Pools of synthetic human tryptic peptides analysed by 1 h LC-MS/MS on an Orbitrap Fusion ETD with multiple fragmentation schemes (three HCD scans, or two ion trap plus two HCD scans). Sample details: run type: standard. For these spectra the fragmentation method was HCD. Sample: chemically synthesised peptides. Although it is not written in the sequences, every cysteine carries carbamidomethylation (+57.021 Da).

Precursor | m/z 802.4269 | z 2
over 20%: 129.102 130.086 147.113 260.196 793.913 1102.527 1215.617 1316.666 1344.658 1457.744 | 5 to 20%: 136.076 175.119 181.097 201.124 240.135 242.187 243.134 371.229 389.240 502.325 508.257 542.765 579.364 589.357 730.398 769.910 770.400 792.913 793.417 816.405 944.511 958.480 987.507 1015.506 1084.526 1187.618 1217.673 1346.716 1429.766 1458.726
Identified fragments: y1-H2O (129.102), y1-NH3 (130.086), y1 (147.113), internal SL (201.124), b3-H2O (240.135), y2-H2O (242.187), internal LE (243.134), y2 (260.196), y3-H2O (371.229), y3 (389.240), y4 (502.325), b9 2+ (508.257), b10-H2O 2+ (542.765), y5 (589.357), y12 2+ (730.398), parent-H2O 2+ (793.417), parent-NH3 2+ (793.913), b7 (816.405), a9 (987.507), b9 (1015.506), b10-H2O (1084.526), b10 (1102.527), a11 (1187.618), b11 (1215.617), y10 (1217.673), a12 (1316.666), b12 (1344.658), y11 (1346.716), b13 (1457.744)
Call: GSLECLRQASLELK (0.99)
PTMs: only the fixed ones; Molecular formula: C67H118N20O23S; Monoisotopic mass: 1602.8399 Da; Mass error: -0.4 ppm; Explained intensity: 85%; Bonds covered: 9 of 13; Residues the ladder does not order: G1-S2, C5-R7, Q8-A9